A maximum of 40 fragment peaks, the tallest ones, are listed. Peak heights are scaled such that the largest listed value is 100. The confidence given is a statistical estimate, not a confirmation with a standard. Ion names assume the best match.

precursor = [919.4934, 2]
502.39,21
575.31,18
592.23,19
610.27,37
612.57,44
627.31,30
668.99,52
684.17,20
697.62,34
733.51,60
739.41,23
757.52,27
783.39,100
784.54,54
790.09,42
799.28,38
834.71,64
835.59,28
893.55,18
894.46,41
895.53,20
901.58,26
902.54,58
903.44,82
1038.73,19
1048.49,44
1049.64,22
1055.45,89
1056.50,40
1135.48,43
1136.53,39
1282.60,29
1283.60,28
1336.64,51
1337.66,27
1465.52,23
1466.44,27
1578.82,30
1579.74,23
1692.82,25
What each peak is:
502.39 → y4
783.39 → y7
1048.49 → y9
1135.48 → y10
1282.60 → y11
799.28 → y14^2+
834.71 → y15^2+
1055.45 → b10
1336.64 → b13
668.99 → b13^2+
1465.52 → b14
733.51 → b14^2+
1578.82 → b15
893.55 → y8-H2O
784.54 → y7 isotope
1049.64 → y9 isotope
1056.50 → b10 isotope
1136.53 → y10 isotope
1283.60 → y11 isotope
1337.66 → b13 isotope
1466.44 → b14 isotope
1579.74 → b15 isotope
Sequences that fit:
* AVAGEQFSHQPAIELIK: 0.99
Formula: C83H132N22O25
Calculated mass: 1836.9734 Da
Mass error: -0.6 ppm
Explained intensity: 61%
Order not shown by the fragments: A1-V2, G4-Q6, H9-Q10, P11-I13, I16-K17

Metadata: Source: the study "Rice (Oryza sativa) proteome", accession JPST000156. The sample material stems from Oryza sativa. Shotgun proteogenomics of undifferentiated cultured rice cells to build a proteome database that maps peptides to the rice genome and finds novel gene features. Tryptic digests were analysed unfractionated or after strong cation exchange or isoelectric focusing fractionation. Conditions of this sample: material: undifferentiated cultured cells; extract: tryptic digest. Protease for the digest: trypsin. Acquisition instrument: LTQ Orbitrap. Fragment m/z values are accurate only to about 0.5.